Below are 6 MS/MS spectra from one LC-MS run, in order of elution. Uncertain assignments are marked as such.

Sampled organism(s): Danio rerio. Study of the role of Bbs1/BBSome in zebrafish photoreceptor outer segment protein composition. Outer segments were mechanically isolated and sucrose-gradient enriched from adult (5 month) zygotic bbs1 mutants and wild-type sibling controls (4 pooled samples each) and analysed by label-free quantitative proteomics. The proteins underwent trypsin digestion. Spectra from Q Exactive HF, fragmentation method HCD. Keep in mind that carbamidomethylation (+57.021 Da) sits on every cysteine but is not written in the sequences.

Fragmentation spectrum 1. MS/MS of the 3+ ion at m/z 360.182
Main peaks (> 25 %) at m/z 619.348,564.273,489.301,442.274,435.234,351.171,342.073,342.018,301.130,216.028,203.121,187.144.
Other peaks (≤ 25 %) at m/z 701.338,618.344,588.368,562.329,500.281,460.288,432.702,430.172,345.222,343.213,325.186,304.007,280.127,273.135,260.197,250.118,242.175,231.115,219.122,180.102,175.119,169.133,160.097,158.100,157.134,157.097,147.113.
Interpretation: TLYHEPYR
Confidence in the match: fairly high
Other contenders: none
Theoretical neutral mass: 1077.5243 Da
Annotated peaks: 175.119 [y1], 187.144 [a2], 351.171 [y5++], 430.172 [YHE internal], 432.702 [y6++], 435.234 [y3], 564.273 [y4], 701.338 [y5]

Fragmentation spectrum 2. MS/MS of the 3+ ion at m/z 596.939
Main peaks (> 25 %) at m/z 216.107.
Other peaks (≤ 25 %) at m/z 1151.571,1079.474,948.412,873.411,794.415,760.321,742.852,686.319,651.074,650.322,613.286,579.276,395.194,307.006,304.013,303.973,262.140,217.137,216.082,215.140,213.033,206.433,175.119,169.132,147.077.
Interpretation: SSENGVENVIM(+15.99)GM(+15.99)PHR
Confidence in the match: fairly high
Other contenders: none
Theoretical neutral mass: 1787.7931 Da
Annotated peaks: 147.077 [a2], 175.119 [y1], 613.286 [y5], 686.319 [y12++], 760.321 [y6], 873.411 [y7]

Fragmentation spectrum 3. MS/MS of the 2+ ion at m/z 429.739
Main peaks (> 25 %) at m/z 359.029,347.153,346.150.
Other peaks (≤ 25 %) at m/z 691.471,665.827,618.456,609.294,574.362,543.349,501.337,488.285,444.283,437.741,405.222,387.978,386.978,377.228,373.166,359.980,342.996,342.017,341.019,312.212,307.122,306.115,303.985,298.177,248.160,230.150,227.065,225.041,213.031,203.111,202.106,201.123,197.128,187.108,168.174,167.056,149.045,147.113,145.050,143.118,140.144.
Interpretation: EWVPVTK
Confidence in the match: medium
Other contenders: none
Annotated peaks: 147.113 [y1], 230.150 [y2-H2O], 248.160 [y2], 444.283 [y4], 543.349 [y5]

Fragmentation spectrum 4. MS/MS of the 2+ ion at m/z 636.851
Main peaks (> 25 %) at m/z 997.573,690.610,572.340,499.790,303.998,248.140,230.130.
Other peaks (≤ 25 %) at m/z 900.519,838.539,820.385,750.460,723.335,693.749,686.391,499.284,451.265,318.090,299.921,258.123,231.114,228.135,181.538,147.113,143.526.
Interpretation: QFPTINPATGVK
Confidence in the match: fairly high
Other contenders: none
Theoretical neutral mass: 1271.6874 Da
Annotated peaks: 147.113 [y1], 248.140 [a2], 258.123 [b2-H2O], 499.284 [y10++], 572.340 [y6], 686.391 [y7], 900.519 [y9], 997.573 [y10]

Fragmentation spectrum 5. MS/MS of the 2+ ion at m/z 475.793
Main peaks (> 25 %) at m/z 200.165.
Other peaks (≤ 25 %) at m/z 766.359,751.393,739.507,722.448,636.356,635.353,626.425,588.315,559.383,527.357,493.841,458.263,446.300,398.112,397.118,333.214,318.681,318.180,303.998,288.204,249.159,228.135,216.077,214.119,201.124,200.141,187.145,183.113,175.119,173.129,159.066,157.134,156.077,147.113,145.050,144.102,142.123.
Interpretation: NLYIISVK with an M+1 precursor
Confidence in the match: fairly high
Other contenders: none
Theoretical neutral mass: 948.5644 Da
Annotated peaks: 147.113 [y1], 200.141 [a2], 228.135 [b2], 333.214 [y3], 446.300 [y4], 559.383 [y5], 722.448 [y6]

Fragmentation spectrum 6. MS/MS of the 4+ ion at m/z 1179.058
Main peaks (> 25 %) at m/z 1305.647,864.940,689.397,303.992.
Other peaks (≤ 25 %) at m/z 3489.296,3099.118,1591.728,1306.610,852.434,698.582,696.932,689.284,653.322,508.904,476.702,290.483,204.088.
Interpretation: no confident match